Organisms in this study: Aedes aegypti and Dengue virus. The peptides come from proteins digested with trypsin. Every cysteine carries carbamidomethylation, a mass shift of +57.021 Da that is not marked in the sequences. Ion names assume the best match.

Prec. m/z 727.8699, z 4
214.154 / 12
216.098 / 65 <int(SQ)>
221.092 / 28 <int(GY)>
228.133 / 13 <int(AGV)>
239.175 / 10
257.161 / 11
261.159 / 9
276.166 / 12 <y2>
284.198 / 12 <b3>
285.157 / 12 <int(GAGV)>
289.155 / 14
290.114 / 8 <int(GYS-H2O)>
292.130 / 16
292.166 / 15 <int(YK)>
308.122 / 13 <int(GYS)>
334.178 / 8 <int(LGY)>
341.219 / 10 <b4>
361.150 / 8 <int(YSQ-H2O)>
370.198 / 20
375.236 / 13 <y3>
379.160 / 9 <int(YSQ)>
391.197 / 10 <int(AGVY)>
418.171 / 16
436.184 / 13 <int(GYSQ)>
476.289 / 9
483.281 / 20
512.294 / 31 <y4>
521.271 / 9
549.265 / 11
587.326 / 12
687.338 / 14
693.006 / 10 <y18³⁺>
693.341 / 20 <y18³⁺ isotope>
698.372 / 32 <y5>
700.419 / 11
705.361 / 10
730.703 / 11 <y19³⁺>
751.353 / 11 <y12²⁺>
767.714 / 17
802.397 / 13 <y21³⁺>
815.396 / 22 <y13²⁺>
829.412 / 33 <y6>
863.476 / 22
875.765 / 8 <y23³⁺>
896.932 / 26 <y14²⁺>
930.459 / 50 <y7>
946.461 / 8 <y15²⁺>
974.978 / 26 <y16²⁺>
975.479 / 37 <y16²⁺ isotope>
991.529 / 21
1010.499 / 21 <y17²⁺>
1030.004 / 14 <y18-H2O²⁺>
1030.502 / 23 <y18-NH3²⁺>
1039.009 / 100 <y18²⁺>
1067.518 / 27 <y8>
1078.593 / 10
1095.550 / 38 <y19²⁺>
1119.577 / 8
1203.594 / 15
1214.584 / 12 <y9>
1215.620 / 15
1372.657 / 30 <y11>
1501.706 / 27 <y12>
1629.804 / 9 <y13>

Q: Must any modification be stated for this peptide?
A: Nope.

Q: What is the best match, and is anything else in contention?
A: GILGYSQIGAGVYKEGTFHTMWHVTR, probability 0.99